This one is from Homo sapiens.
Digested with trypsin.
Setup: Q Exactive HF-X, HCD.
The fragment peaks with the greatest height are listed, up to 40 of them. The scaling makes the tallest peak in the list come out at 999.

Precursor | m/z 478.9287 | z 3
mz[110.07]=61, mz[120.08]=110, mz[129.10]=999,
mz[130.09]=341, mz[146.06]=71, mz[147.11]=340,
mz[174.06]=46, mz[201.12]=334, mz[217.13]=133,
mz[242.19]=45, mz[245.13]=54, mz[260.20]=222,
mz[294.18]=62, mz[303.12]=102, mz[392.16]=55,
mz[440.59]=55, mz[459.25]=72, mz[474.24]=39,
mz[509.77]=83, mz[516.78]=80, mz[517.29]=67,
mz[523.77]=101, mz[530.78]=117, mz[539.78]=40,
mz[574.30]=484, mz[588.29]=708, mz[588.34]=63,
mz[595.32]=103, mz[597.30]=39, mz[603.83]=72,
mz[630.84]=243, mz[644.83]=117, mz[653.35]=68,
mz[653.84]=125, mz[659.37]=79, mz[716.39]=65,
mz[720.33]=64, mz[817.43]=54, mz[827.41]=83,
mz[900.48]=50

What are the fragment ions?
- y_1, 147.11
- y_2, 260.20
- y_9++, 603.83
- y_10+++, 440.59
- b_7++, 459.25
- b_8++, 523.77
- b_9++, 588.29
- b_10++, 644.83
- y_1-H2O, 129.10
- y_1-NH3, 130.09
- y_2-H2O, 242.19
- y_9-NH3++, 595.32
- b_7-NH3, 900.48
- a_2, 201.12

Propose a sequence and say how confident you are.
DINRVYREELK
Match probability: 99%
Likely also present: VKPFM[Oxidation]TGAAEQIK, charge 3, m/z 479.26; its peaks: y_4 517.29, y_5 588.34, y_6 659.37, y_7 716.39, y_8 817.43